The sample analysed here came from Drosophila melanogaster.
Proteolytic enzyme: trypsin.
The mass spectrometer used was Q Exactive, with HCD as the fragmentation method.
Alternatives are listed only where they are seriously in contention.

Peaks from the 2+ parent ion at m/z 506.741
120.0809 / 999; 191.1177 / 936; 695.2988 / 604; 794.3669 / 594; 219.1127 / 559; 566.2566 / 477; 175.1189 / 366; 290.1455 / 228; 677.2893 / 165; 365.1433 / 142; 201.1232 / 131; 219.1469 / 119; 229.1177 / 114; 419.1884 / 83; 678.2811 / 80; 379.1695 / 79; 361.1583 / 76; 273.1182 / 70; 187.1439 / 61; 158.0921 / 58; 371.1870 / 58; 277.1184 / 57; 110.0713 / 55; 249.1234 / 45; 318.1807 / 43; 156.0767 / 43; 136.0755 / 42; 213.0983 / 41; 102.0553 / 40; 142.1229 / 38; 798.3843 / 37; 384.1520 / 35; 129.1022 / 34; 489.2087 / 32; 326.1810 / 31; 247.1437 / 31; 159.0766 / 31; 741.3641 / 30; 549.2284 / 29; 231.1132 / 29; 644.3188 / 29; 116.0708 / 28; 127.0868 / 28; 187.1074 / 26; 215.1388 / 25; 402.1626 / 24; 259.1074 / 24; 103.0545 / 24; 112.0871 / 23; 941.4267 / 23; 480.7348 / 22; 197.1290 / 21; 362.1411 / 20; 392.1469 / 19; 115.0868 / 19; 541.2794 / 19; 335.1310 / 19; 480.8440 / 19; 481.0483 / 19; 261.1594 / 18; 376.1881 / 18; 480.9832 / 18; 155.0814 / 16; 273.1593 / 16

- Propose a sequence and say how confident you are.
  AFVEFEDR
Confidence in the match: high, 99%
Alternative assignments: none in contention

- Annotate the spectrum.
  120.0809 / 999 [F immonium]; 191.1177 / 936 [a2]; 695.2988 / 604 [y5]; 794.3669 / 594 [y6]; 219.1127 / 559 [b2]; 566.2566 / 477 [y4]; 175.1189 / 366 [y1]; 290.1455 / 228 [y2]; 677.2893 / 165 [y5-H2O]; 365.1433 / 142 [?]; 201.1232 / 131 [internal-VE-CO]; 219.1469 / 119 [internal-FV-CO]; 229.1177 / 114 [internal-VE]; 419.1884 / 83 [y3]; 678.2811 / 80 [?]; 379.1695 / 79 [?]; 361.1583 / 76 [?]; 273.1182 / 70 [y2-NH3]; 187.1439 / 61 [?]; 158.0921 / 58 [y1-NH3]; 371.1870 / 58 [?]; 277.1184 / 57 [internal-EF]; 110.0713 / 55 [?]; 249.1234 / 45 [internal-EF-CO]; 318.1807 / 43 [b3]; 156.0767 / 43 [?]; 136.0755 / 42 [?]; 213.0983 / 41 [?]; 102.0553 / 40 [E immonium]; 142.1229 / 38 [?]; 798.3843 / 37 [?]; 384.1520 / 35 [?]; 129.1022 / 34 [?]; 489.2087 / 32 [?]; 326.1810 / 31 [?]; 247.1437 / 31 [internal-FV]; 159.0766 / 31 [?]; 741.3641 / 30 [?]; 549.2284 / 29 [y4-NH3]; 231.1132 / 29 [?]; 644.3188 / 29 [?]; 116.0708 / 28 [?]; 127.0868 / 28 [?]; 187.1074 / 26 [?]; 215.1388 / 25 [?]; 402.1626 / 24 [y3-NH3]; 259.1074 / 24 [internal-EF-H2O]; 103.0545 / 24 [?]; 112.0871 / 23 [R-NH3 immonium]; 941.4267 / 23 [y7]; 480.7348 / 22 [?]; 197.1290 / 21 [?]; 362.1411 / 20 [?]; 392.1469 / 19 [internal-FED]; 115.0868 / 19 [?]; 541.2794 / 19 [?]; 335.1310 / 19 [?]; 480.8440 / 19 [?]; 481.0483 / 19 [?]; 261.1594 / 18 [?]; 376.1881 / 18 [internal-FVE]; 480.9832 / 18 [?]; 155.0814 / 16 [?]; 273.1593 / 16 [?]

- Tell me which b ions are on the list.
  b2 and b3.

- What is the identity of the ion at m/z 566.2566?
  m/z 566.2566: y4, the last 4 residues (FEDR), charge 1+.